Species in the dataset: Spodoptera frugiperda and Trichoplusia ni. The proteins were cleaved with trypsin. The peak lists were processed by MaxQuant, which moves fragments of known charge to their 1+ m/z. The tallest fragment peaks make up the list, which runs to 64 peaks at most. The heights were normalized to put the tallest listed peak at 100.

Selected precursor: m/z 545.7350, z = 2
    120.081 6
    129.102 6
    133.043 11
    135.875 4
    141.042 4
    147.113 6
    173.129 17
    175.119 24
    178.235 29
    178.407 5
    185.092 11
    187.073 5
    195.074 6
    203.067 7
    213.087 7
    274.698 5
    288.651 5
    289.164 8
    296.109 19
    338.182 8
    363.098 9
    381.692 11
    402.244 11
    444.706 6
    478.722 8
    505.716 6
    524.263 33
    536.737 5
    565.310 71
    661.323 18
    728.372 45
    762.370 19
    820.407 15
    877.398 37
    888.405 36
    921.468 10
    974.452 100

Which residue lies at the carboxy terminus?
It is arginine (R).

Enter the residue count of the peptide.
Peptide length = 8 residues.

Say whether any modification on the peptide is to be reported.
Yes. Modification entry: carbamidomethylation on C3.

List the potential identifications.
1. SDC[Carbamidomethyl]YYINR	0.99

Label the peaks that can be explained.
ion	m/z
immonium C(cam)	133.043
y1	175.119
b2	203.067
y2	289.164
b3	363.098
y3	402.244
y6++	444.706
y4	565.310
y5	728.372
y6	888.405

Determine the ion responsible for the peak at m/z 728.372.
The m/z 728.372 peak is y5, meaning the last 5 residues (YYINR), charge 1+.